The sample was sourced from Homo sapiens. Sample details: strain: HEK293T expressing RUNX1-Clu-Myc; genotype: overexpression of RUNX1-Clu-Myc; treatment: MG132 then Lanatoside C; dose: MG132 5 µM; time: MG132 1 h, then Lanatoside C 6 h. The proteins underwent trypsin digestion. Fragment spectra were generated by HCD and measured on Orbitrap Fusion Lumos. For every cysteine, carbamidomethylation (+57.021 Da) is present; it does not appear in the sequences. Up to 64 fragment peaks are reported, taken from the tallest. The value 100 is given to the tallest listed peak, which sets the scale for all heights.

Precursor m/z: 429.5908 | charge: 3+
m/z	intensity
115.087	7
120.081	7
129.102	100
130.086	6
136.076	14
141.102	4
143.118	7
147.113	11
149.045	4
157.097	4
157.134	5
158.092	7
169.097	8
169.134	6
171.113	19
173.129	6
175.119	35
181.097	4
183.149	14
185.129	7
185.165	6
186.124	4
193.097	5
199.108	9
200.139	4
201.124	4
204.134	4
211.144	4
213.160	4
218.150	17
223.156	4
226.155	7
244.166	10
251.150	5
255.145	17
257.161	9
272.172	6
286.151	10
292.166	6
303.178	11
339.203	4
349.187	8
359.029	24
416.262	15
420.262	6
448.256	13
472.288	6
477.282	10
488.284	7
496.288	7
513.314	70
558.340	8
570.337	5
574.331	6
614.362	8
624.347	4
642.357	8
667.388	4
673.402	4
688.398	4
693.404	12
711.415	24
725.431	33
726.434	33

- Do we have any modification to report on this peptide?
  No, there is none to report.

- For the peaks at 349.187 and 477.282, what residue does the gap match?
  The spacing comes out at 128.095. That corresponds to lysine (K), residue mass 128.095.

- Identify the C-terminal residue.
  Arginine, R.

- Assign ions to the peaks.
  {"175.12": "y1 +R", "303.18": "y2 +Q", "416.26": "y3 +I", "513.31": "y4 +P", "257.16": "y4++", "614.36": "y5 +T", "711.42": "y6 +P", "186.12": "b2 +KG", "349.19": "b3 +Y", "477.28": "b4 +K", "673.40": "b6 +VP", "158.09": "y1-NH3", "286.15": "y2-NH3", "496.29": "y4-NH3", "693.40": "y6-H2O", "169.10": "b2-NH3", "558.34": "b5-H2O", "339.20": "internal PIQ", "448.26": "internal GYKV", "488.28": "internal YKVP", "136.08": "imm. Y"}

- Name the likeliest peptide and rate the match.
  {"KGYKVPTPIQR": "99%"}

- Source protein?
  ATP-dependent RNA helicase DDX54 (DDX54, Q8TDD1), residues 114 to 124.

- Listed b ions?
  b2, b3, b4 and b6.

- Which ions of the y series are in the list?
  y1, y2, y3, y4, y5 and y6.